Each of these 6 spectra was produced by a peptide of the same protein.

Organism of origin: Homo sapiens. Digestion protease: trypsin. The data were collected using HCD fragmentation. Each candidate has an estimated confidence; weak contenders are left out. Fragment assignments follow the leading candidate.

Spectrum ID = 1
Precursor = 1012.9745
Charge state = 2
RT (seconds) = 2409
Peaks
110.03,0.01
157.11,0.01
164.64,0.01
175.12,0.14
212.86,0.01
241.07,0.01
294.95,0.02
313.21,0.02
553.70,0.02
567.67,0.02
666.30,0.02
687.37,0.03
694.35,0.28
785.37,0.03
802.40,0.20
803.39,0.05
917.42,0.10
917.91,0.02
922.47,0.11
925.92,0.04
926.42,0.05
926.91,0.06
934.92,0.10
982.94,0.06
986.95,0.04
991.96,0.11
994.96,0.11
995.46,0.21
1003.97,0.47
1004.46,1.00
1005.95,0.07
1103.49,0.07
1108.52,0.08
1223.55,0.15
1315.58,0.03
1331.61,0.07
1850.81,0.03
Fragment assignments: 157.11 y1-H2O, 175.12 y1, 313.21 b2, 666.30 b11^2, 687.37 b5, 694.35 y5, 785.37 b6-NH3, 802.40 b6, 917.42 b7, 922.47 y7, 925.92 b15^2, 926.42 y15-NH3^2, 934.92 y15^2, 1003.97 p-H2O^2, 1004.46 p-NH3^2, 1103.49 b9, 1108.52 y9, 1223.55 y10, 1331.61 b11, 1850.81 b15
Hits: {"RRPYNDDADIDYINER": "99%"}

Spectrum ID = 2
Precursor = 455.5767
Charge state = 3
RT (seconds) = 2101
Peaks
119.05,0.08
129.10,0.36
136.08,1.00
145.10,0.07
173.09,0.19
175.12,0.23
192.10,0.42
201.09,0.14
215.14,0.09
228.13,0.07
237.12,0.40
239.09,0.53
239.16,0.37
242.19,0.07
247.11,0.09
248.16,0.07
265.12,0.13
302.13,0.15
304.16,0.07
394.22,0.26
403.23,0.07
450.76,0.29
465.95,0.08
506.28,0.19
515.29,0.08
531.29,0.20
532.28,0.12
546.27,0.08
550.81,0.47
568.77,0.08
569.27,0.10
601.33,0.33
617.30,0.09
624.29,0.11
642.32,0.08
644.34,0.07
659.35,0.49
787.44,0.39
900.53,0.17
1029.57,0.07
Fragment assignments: 136.08 imm(Y), 145.10 internal TA-CO, 173.09 internal TA, 175.12 y1, 201.09 internal AE, 228.13 internal NL, 237.12 a2, 242.19 internal IK, 247.11 b2-H2O, 265.12 b2, 302.13 internal TAE, 304.16 y2, 394.22 y6^2, 450.76 y7^2, 506.28 y8-H2O^2, 515.29 y8^2, 531.29 y4, 550.81 y9^2, 601.33 y10^2, 642.32 y5-NH3, 659.35 y5, 787.44 y6, 900.53 y7, 1029.57 y8
Hits: {"YTAEIKQNLER": "99%"}

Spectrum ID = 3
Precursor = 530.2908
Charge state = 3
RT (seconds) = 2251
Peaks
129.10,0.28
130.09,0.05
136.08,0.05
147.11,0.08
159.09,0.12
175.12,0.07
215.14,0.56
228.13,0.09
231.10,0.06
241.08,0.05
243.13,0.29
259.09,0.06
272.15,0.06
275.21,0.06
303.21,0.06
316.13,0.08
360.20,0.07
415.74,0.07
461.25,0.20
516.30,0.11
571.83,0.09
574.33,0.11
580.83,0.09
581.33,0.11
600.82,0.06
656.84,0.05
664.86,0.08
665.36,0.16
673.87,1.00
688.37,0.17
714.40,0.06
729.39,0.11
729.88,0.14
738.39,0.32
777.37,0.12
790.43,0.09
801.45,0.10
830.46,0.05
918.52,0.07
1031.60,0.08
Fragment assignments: 129.10 y1-H2O, 130.09 y1-NH3, 147.11 y1, 159.09 imm(W), 215.14 a2, 231.10 internal EE-CO, 241.08 internal EE-H2O, 243.13 b2, 259.09 internal EE, 275.21 y2, 316.13 internal EW, 516.30 y8^2, 571.83 y9-H2O^2, 580.83 y9^2, 581.33 y9^2 13C, 664.86 y10-H2O^2, 665.36 y10-NH3^2, 673.87 y10^2, 729.39 y11-H2O^2, 729.88 y11-H2O^2 13C, 738.39 y11^2, 790.43 y6, 918.52 y7, 1031.60 y8
Hits: {"LEWELKEEEKKK": "99%"}

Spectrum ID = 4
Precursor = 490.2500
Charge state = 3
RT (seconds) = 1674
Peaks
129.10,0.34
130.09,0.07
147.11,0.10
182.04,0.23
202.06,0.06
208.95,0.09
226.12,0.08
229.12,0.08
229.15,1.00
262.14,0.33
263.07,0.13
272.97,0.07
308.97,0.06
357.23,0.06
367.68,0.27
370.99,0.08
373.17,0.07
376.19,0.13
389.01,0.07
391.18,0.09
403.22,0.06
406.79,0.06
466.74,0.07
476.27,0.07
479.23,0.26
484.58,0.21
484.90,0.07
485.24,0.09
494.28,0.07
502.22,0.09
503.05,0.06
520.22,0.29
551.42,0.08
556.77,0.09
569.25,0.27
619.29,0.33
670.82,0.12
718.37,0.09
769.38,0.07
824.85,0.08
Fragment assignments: 129.10 y1-H2O, 130.09 y1-NH3, 147.11 y1, 229.12 internal LN[Deamidated], 262.14 y2, 367.68 b6-NH3^2, 373.17 y3-H2O, 376.19 b6^2, 391.18 y3, 466.74 b8-NH3^2, 476.27 b4-H2O, 479.23 y8-H2O^2, 484.58 p-NH3^3, 494.28 b4, 502.22 y4-H2O, 520.22 y4, 556.77 y9^2, 619.29 y5, 670.82 y11^2, 718.37 y6
Hits: {"KLN[Deamidated]HQEVVEEDK": "90%"}

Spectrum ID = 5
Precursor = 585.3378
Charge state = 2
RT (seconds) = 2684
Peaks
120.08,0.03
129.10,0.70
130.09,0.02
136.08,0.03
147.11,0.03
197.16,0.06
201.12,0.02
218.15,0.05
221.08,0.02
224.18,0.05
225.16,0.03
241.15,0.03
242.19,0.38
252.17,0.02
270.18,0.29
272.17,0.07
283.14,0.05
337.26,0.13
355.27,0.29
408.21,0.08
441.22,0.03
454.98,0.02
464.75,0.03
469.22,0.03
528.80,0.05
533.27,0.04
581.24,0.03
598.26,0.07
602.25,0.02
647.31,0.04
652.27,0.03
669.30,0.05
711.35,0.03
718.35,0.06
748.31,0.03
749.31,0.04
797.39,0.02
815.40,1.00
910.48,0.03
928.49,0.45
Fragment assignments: 129.10 y1-H2O, 130.09 y1-NH3, 147.11 y1, 201.12 y2-NH3, 218.15 y2, 224.18 b2-H2O, 225.16 b2-NH3, 242.19 b2, 283.14 internal PAN, 337.26 b3-H2O, 355.27 b3, 408.21 y7^2, 464.75 y8^2, 469.22 internal PANW, 528.80 y9^2, 533.27 y4, 598.26 internal PANWE, 647.31 y5, 669.30 internal PANWEA, 718.35 y6, 797.39 y7-H2O, 815.40 y7, 910.48 y8-H2O, 928.49 y8
Hits: {"LKLPANWEAK": "99%"}

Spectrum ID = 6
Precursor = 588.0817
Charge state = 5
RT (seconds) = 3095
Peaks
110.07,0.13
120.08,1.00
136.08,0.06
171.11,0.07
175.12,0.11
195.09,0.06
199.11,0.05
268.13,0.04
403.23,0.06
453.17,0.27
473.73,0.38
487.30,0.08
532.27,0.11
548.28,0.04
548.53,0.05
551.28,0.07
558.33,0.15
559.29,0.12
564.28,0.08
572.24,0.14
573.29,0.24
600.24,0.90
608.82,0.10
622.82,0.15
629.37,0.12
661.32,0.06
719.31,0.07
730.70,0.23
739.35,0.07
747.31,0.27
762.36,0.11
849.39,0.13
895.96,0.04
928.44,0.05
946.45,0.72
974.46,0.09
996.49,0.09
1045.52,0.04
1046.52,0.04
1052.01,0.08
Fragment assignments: 110.07 imm(H), 120.08 imm(F), 171.11 internal PT-CO, 175.12 y1, 195.09 b2, 199.11 internal PT, 403.23 y3, 453.17 b4, 473.73 y8^2, 532.27 y4, 572.24 a5, 600.24 b5, 661.32 y5, 719.31 a6, 730.70 y20^3, 739.35 y13^2, 747.31 b6, 762.36 y6, 849.39 y7, 895.96 y16^2, 928.44 y8-H2O, 946.45 y8, 996.49 y18^2, 1045.52 y9, 1046.52 y9 13C
Hits: {"HGEEFFPTSNSLLHGTHVPSTEEIDR": "99%"}

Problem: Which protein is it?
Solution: Pre-mRNA-splicing factor SYF2 (SYF2, O95926).

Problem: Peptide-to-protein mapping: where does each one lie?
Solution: KLNHQEVVEEDK (49-60), LKLPANWEAK (62-71), LEWELKEEEKKK (75-86), HGEEFFPTSNSLLHGTHVPSTEEIDR (156-181), RRPYNDDADIDYINER (199-214), YTAEIKQNLER (229-239).

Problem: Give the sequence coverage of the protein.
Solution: Residues covered: 87; residues in the protein: 243; coverage: 36%.